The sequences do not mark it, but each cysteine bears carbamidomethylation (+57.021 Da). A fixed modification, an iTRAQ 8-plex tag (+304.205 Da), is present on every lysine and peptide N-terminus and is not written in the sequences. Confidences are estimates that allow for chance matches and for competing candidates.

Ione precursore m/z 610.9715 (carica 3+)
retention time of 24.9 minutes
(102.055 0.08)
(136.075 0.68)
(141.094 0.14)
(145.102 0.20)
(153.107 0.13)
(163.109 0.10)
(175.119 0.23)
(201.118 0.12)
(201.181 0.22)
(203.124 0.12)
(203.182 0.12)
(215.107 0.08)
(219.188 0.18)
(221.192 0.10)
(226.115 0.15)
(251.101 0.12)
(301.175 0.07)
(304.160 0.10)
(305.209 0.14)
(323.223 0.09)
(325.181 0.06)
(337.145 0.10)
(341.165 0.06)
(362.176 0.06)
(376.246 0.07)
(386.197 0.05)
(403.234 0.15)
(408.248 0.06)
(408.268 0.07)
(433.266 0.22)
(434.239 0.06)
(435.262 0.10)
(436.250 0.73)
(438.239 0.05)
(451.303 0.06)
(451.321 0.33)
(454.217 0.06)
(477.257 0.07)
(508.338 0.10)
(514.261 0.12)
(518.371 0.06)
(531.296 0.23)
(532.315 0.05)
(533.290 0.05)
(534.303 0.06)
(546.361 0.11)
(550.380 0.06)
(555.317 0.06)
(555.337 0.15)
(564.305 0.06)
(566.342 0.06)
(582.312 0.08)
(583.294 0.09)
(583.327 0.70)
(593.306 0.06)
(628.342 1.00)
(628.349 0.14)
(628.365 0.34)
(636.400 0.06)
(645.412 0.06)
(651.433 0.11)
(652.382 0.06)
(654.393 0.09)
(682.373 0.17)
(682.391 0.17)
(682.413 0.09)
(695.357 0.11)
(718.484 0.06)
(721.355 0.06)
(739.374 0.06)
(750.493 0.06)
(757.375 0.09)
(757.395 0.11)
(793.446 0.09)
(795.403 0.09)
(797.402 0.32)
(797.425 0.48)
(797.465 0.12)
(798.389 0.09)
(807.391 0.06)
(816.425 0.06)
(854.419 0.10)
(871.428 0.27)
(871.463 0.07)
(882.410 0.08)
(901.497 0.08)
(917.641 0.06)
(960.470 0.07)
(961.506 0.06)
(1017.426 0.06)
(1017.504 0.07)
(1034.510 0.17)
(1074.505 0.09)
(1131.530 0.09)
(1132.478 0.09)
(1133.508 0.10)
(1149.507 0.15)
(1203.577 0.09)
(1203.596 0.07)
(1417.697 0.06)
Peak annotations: y5 = 628.342 | b1 = 436.250 | b2 = 583.327 | immonium Y = 136.075 | b4 = 797.425 | y7 = 871.428 | y1 = 175.119 | y4 = 531.296 | b3 = 682.391 | y8 = 1034.510 | y3 = 403.234 | y9 = 1149.507 | y4-NH3 = 514.261 | y2 = 304.160 | b7 = 1203.577 | a3 = 654.393 | y6 = 757.375 | y9-NH3 = 1132.478 | b6 = 1074.505 | immonium E = 102.055 | b5 = 960.470 | a2 = 555.317 | y6-H2O = 739.374 | y3-NH3 = 386.197
Top hit: MFVDYNEPQVER
Match confidence: firm
Modified residues: only the fixed ones
Share of listed intensity explained: 44%
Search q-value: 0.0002
Protein: Aconitate hydratase (Ahy_Scaffold1g107159, A0A444WUR2)
Location: 348-359
Measured neutral mass: 1829.893 Da
Stretches of unproven order: none

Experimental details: This sample is of Arachis hypogaea origin. Recorded for this sample: run type: fraction series; material: shell; extract: high-pH reversed-phase peptide fraction; itraq channels: mixed treatment conditions. The protein sample was treated with trypsin for digestion. MS/MS acquired on TripleTOF 5600.